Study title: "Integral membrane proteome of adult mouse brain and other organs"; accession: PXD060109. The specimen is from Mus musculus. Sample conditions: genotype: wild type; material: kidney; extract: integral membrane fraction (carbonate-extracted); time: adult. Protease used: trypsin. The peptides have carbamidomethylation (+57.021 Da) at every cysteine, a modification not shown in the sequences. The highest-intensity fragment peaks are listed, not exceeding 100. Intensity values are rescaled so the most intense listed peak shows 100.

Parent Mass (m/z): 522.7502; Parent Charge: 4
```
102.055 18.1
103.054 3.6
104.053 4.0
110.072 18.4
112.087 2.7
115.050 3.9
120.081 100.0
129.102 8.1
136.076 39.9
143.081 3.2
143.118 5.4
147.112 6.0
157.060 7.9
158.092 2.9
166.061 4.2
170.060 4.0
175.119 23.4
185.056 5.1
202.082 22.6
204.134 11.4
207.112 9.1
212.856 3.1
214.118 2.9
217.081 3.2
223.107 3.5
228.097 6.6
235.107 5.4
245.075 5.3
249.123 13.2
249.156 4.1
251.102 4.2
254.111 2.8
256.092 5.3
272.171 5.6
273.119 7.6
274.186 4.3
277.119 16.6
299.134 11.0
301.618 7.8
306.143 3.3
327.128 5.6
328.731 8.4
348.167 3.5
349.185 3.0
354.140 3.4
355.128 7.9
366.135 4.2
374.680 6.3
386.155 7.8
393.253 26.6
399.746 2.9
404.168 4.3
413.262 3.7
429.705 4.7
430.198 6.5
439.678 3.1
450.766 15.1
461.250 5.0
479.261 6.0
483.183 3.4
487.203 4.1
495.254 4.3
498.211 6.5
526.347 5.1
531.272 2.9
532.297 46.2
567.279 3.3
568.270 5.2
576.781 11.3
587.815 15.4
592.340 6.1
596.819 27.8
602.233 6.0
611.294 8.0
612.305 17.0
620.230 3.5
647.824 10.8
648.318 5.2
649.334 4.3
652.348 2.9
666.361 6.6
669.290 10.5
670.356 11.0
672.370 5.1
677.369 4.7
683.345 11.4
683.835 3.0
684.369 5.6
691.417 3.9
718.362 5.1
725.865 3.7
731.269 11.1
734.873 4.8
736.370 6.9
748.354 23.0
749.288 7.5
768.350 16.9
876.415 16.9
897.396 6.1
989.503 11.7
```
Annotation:
| m/z | ion |
|---|---|
| 120.081 | imm(F) |
| 532.297 | y8^2 |
| 136.076 | imm(Y) |
| 596.819 | y9^2 |
| 393.253 | y6^2 |
| 175.119 | y1 |
| 110.072 | imm(H) |
| 102.055 | a1 |
| 277.119 | int EF |
| 587.815 | y9-H2O^2 |
| 450.766 | y7^2 |
| 249.123 | int EF-CO |
| 731.269 | b6-H2O |
| 670.356 | y10^2 |
| 328.731 | y5^2 |
| 386.155 | b3-H2O |
| 301.618 | b5-H2O^2 |
| 749.288 | b6 |
| 602.233 | b5-H2O |
| 245.075 | int DE |
| 526.347 | y4-NH3 |
| 734.873 | y11^2 |
| 404.168 | b3 |
| 487.203 | b4-H2O |
| 413.262 | y3-NH3 |
| 725.865 | y11-H2O^2 |
| 483.183 | int HTDE |
| 354.140 | int HTD |
| 217.081 | int TD |
| 439.678 | b7-H2O^2 |
| 158.092 | y1-NH3 |
| 112.087 | imm(R-NH3) |
Putative peptide: EHHTDEFEYDELIVRR (0.99)
Modifications: none; Calculated monoisotopic mass: 2086.9708 Da; Precursor error: +0.4 ppm; Explained intensity: 51%; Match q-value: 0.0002; Species: Mus musculus; Observed mass: 2086.972 Da